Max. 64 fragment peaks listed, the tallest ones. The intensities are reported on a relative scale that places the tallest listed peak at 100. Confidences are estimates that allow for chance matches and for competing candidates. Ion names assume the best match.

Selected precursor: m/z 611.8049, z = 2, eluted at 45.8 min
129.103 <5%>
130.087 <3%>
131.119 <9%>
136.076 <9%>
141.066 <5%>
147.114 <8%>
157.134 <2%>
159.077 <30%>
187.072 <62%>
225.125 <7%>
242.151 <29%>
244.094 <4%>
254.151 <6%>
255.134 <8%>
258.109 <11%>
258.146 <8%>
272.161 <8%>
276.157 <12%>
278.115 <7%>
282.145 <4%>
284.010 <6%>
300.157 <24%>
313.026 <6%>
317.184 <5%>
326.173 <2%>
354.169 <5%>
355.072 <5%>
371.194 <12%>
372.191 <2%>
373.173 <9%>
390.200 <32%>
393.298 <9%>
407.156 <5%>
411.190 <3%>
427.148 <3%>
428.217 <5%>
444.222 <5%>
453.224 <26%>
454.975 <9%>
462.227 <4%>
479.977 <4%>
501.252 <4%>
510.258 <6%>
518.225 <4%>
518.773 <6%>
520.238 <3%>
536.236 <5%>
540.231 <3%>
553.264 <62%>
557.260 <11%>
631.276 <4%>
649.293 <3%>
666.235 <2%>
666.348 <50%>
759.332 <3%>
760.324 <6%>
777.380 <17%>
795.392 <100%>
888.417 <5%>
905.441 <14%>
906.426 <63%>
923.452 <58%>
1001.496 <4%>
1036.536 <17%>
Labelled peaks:
147.114 y1 +K
276.157 y2 +Q[+0.9840]
390.200 y3 +N
553.264 y4 +Y
666.348 y5 +I
795.392 y6 +E
923.452 y7 +Q
462.227 y7^2
1036.536 y8 +L
518.773 y8^2
187.072 b2 +DA
300.157 b3 +L
428.217 b4 +Q
557.260 b5 +E
129.103 y1-H2O
130.087 y1-NH3
258.146 y2-H2O
372.191 y3-H2O
373.173 y3-NH3
536.236 y4-NH3
777.380 y6-H2O
905.441 y7-H2O
906.426 y7-NH3
453.224 y7-H2O^2
510.258 y8-NH3^2
282.145 b3-H2O
411.190 b4-NH3
540.231 b5-NH3
159.077 a2
272.161 a3
242.151 LQ internal
244.094 NQ[+0.9840] internal
258.109 QE internal
278.115 YN internal
371.194 LQE internal
407.156 YNQ[+0.9840] internal
136.076 immonium Y
Peptide call: DALQEIYNQ[+0.9840]K, probability 99%
Formula: C53H83N13O20
Monoisotopic mass: 1221.5877 Da
Mass error: +6.1 ppm
Share of listed intensity explained: 85%
Bond coverage: 8 of 9
Organism: Homo sapiens
Precursor neutral mass: 1221.595 Da
Residues whose order the peaks leave open: D1-A2

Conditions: This one is from Homo sapiens. The digest was prepared with trypsin. The peptide ions were fragmented by HCD.